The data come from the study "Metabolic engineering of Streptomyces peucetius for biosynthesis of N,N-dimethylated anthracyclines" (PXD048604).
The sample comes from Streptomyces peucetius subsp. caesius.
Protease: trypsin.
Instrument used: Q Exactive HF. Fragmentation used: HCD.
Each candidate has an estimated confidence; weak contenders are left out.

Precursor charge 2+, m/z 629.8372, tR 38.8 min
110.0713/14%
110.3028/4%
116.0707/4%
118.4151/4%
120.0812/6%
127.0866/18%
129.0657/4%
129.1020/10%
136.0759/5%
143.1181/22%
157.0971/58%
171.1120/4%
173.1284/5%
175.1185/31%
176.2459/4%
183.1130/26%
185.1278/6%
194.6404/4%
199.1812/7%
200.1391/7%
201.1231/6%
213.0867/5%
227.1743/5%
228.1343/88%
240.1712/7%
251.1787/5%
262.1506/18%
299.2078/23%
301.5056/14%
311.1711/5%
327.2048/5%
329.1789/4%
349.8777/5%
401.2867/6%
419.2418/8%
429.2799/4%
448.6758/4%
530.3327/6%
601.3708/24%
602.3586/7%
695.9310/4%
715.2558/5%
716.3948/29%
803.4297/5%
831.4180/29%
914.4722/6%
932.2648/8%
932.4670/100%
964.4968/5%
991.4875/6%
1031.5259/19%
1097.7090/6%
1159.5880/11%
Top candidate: VGAVTDDAEILR
Probability correct: 99%
Other candidates: n/a
Mods: none
Calculated mass: 1257.6565 Da
Mass error: +2.7 ppm
Intensity explained: 73%
Precursor neutral mass: 1257.660 Da
What each peak is:
m/z 129.0657: int(GA)
m/z 129.1020: a2
m/z 143.1181: int(AV-CO)
m/z 157.0971: b2
m/z 171.1120: int(AV)
m/z 173.1284: int(VT-CO)
m/z 175.1185: y1
m/z 183.1130: int(VT-H2O)
m/z 199.1812: int(IL-CO)
m/z 200.1391: a3
m/z 201.1231: int(VT)
m/z 227.1743: int(IL)
m/z 228.1343: b3
m/z 299.2078: a4
m/z 327.2048: b4
m/z 329.1789: int(GAVT)
m/z 401.2867: y3
m/z 530.3327: y4
m/z 601.3708: y5
m/z 716.3948: y6
m/z 831.4180: y7
m/z 932.4670: y8
m/z 1031.5259: y9
m/z 1159.5880: y11